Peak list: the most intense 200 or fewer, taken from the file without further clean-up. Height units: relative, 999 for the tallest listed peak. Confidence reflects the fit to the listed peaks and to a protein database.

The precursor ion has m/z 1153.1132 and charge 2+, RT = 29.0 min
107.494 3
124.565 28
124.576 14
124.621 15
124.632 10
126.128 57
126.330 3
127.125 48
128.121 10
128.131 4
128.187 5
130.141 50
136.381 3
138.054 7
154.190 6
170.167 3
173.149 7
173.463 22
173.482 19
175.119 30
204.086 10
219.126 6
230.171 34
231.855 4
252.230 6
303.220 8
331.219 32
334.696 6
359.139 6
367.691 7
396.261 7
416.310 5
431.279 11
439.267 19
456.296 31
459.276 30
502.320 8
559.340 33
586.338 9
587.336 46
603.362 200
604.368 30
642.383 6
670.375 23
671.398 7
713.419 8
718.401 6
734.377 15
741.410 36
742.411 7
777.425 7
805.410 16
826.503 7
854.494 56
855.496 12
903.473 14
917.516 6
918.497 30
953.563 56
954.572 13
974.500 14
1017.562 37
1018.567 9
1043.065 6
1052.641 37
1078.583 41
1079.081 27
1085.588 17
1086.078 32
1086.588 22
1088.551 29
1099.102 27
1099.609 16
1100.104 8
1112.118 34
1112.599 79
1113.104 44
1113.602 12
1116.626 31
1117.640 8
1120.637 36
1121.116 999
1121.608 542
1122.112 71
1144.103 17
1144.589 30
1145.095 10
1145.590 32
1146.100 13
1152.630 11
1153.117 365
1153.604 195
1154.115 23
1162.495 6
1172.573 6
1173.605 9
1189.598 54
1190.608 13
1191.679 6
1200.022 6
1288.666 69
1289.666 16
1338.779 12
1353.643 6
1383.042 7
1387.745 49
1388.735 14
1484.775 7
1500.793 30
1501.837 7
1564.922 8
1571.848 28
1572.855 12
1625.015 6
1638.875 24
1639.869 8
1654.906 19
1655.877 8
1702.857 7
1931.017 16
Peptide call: [TMT6plex]-TQQM[Oxidation]ALVVTNAANDFPALR
ID confidence: high
Close rivals: none
PTMs: a TMT 6/10/11-plex tag on the N-terminus and oxidation on M4
Calculated mass: 2304.2099 Da
Error: +0.8 ppm
Explained intensity: 62%
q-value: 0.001
Measured neutral mass: 2304.212 Da
Identified fragments: [(126.128, "tag reporter"), (127.125, "tag reporter"), (128.131, "tag reporter"), (130.141, "tag reporter"), (175.119, "y1+"), (230.171, "tag ion"), (303.220, "a1+"), (331.219, "b1+"), (431.279, "a2+"), (439.267, "y4-NH3+"), (456.296, "y4+"), (459.276, "b2+"), (559.340, "a3+"), (586.338, "y5-NH3+"), (587.336, "b3+"), (603.362, "y5+"), (604.368, "y5+ M+1"), (670.375, "b4-CH4SO+"), (718.401, "y6+"), (734.377, "b4+"), (741.410, "b5-CH4SO+"), (742.411, "b5-CH4SO+ M+1"), (777.425, "y15-H2O++"), (805.410, "b5+"), (854.494, "b6-CH4SO+"), (855.496, "b6-CH4SO+ M+1"), (903.473, "y8+"), (918.497, "b6+"), (953.563, "b7-CH4SO+"), (954.572, "b7-CH4SO+ M+1"), (974.500, "y9+"), (1017.562, "b7+"), (1018.567, "b7+ M+1"), (1088.551, "y10+"), (1116.626, "b8+"), (1121.116, "precursor-CH4SO++"), (1144.103, "precursor-H2O++"), (1144.589, "precursor-NH3++"), (1145.095, "precursor-NH3++ M+1"), (1153.117, "precursor++"), (1172.573, "y11-NH3+"), (1189.598, "y11+"), (1190.608, "y11+ M+1"), (1288.666, "y12+"), (1289.666, "y12+ M+1"), (1387.745, "y13+"), (1500.793, "y14+"), (1571.848, "y15+"), (1572.855, "y15+ M+1"), (1638.875, "b14-CH4SO+"), (1639.869, "b14-CH4SO+ M+1"), (1702.857, "b14+")]

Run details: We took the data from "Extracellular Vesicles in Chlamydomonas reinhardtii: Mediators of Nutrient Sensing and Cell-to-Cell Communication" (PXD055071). Organism(s): Chlamydomonas reinhardtii. Sample details: material: extracellular vesicles from culture medium. Protease used: trypsin. The spectra come from Orbitrap Fusion, and fragmentation was by HCD.